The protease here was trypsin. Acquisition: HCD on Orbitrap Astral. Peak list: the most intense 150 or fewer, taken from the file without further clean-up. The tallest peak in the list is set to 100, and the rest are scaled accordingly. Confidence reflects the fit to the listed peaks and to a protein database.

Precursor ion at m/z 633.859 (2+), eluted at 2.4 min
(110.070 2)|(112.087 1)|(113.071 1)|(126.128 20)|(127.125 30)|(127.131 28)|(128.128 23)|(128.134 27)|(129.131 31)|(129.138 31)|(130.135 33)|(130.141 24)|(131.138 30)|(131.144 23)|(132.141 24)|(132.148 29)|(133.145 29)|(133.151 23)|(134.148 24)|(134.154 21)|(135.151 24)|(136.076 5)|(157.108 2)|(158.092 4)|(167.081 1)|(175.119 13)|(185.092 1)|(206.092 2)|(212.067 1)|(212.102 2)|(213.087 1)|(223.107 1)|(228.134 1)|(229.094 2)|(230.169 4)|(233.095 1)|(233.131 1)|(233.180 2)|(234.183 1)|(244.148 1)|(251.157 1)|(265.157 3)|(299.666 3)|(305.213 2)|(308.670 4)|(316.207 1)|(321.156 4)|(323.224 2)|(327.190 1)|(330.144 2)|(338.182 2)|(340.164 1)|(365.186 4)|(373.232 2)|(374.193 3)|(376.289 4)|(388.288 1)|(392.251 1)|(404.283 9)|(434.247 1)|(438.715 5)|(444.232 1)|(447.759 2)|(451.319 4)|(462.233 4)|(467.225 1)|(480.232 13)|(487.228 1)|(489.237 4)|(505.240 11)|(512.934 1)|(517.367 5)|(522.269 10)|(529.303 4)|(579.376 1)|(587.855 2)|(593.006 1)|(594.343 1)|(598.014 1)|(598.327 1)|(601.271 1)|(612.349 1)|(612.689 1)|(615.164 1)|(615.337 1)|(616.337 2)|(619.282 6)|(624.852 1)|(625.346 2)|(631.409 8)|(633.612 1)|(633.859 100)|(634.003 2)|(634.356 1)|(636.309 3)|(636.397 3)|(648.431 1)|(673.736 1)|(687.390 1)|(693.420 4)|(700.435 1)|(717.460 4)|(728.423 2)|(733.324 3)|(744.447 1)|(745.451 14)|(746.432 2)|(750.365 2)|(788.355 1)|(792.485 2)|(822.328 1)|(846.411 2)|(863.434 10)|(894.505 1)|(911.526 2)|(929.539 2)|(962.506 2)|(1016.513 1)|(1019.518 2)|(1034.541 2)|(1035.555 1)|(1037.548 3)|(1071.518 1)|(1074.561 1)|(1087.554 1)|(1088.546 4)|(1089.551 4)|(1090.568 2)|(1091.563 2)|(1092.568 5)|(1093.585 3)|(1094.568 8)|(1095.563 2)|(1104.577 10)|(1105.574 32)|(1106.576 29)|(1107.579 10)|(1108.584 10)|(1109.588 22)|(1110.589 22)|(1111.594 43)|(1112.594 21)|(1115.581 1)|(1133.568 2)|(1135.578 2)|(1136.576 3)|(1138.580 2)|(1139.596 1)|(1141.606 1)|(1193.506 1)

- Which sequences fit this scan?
  [TMTpro]-VINNPSYR
Conf.: 99%

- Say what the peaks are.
  112.087 = imm(R-NH3), 126.128 = reporter, 127.125 = reporter, 127.131 = reporter, 128.128 = reporter, 128.134 = reporter, 129.131 = reporter, 129.138 = reporter, 130.135 = reporter, 130.141 = reporter, 131.138 = reporter, 131.144 = reporter, 132.141 = reporter, 132.148 = reporter, 133.145 = reporter, 133.151 = reporter, 134.148 = reporter, 134.154 = reporter, 135.151 = reporter, 136.076 = imm(Y), 157.108 = y1-H2O+, 158.092 = y1-NH3+, 175.119 = y1+, 305.213 = cleaved tag, 321.156 = y2-NH3+, 338.182 = y2+, 376.289 = a1+, 404.283 = b1+, 505.240 = y4-NH3+, 517.367 = b2+, 522.269 = y4+, 619.282 = y5-NH3+, 624.852 = precursor-H2O++, 625.346 = precursor-NH3++, 631.409 = b3+, 633.859 = precursor++, 634.356 = precursor++ isotope, 636.309 = y5+, 717.460 = a4+, 728.423 = b4-NH3+, 733.324 = y6-NH3+, 745.451 = b4+, 846.411 = y7-NH3+, 863.434 = y7+, 911.526 = b6-H2O+, 929.539 = b6+

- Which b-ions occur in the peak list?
  b1, b2, b3, b4 and b6.